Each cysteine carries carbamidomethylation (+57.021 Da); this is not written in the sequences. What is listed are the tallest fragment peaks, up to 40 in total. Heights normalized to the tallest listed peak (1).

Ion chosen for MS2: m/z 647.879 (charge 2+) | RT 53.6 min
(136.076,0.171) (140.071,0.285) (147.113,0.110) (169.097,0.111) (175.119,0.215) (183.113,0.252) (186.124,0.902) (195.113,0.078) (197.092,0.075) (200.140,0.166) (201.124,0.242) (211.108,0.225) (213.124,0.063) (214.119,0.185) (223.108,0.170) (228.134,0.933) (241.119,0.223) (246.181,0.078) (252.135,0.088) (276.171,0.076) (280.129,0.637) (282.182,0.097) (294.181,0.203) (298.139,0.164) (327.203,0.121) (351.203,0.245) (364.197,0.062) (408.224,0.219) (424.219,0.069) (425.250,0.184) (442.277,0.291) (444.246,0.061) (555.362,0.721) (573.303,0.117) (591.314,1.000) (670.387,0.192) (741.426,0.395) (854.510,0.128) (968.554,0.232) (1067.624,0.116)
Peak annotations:
y(1) +R: 175.119
y(4) +PGL: 442.277
y(5) +L: 555.362
y(6) +D: 670.387
y(7) +A: 741.426
y(8) +I: 854.510
y(9) +N: 968.554
y(10) +V: 1067.624
b(2) +LN: 228.134
b(3) +V: 327.203
y(4)-NH3: 425.250
b(2)-NH3: 211.108
b(4)-NH3: 424.219
a(2): 200.140
int. NV-CO: 186.124
int. NV: 214.119
ID: LNVNIADLPGLR (very strong)
Modifications: none | Monoisotopic mass: 1293.7405 Da | Bonds covered: 8 of 11 | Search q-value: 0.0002 | Protein match: C4a anaphylatoxin (LOC100059239, A0A9L0R7H5) | Position in protein: 326-337 | Organism: Equus caballus | Neutral mass: 1293.743 Da | Residues the ladder does not order: L1-N2, P9-L11

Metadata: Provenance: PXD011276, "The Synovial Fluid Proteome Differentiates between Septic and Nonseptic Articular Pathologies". Taxonomy: Equus caballus. The study profiles the equine synovial fluid proteome to find protein markers that separate septic from non-septic joint disease, and osteoarthritis from osteochondrosis. Synovial fluid from clinically diagnosed horses and from healthy abattoir joints was compared by label-free quantitative proteomics. The runs here cover the healthy, osteoarthritis and osteochondrosis groups. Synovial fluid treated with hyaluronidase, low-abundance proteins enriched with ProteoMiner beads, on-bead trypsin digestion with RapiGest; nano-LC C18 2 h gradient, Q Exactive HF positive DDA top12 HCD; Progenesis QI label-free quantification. Conditions of this sample: material: synovial fluid; health: osteochondrosis; extract: ProteoMiner low-abundance protein enrichment, on-bead tryptic digest. Proteins were digested with trypsin.